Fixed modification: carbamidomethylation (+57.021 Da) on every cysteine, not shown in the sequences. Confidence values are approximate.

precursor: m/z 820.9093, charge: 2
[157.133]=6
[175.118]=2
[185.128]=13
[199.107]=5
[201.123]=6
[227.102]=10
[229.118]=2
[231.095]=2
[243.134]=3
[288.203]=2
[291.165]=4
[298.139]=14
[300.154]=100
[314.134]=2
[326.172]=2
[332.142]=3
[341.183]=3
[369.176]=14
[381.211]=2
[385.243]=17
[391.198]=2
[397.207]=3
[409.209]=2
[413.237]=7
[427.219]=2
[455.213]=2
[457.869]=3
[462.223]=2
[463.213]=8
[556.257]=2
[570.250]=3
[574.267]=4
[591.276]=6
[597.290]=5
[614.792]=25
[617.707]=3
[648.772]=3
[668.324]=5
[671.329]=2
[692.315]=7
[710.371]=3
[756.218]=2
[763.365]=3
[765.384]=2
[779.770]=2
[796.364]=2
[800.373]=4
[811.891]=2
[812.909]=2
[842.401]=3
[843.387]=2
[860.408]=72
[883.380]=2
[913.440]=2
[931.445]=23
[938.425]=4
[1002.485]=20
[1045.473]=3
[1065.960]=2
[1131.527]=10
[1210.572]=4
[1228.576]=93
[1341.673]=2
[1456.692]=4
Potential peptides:
* LADLPEAAPATQGDGSK (prob. 99%)
Modifications: none; Elemental formula: C69H113N19O27; Precursor error: -0.8 ppm; Share of listed intensity explained: 86%; Bonds covered: 12 of 16; Neutral mass: 1639.804 Da; Order not shown by the fragments: L1-A2, G13-D14, G15-K17
Annotated peaks: 157.133 (a(2)), 185.128 (b(2)), 199.107 (PE-CO internal), 201.123 (DL-CO internal), 227.102 (PE internal), 229.118 (DL internal), 291.165 (y(3)), 298.139 (PEA internal), 300.154 (b(3)), 326.172 (DLP internal), 341.183 (APAT internal), 369.176 (PEAA internal), 385.243 (a(4)), 397.207 (ADLP internal), 413.237 (b(4)), 455.213 (DLPE internal), 463.213 (y(5)), 570.250 (PATQGD internal), 591.276 (y(6)), 614.792 (y(13)(2+)), 671.329 (y(14)(2+)), 692.315 (y(7)), 710.371 (b(7)), 763.365 (y(8)), 842.401 (y(9)-H2O), 843.387 (y(9)-NH3), 860.408 (y(9)), 913.440 (y(10)-H2O), 931.445 (y(10)), 1002.485 (y(11)), 1131.527 (y(12)), 1210.572 (y(13)-H2O), 1228.576 (y(13)), 1341.673 (y(14)), 1456.692 (y(15))

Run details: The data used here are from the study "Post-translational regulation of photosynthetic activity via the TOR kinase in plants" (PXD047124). Species of origin: Nicotiana benthamiana. Sample details: material: leaf; treatment: AZD-8055 (TOR inhibitor); dose: 10 µM. Proteolysis was carried out with trypsin. Acquisition: HCD on Q Exactive.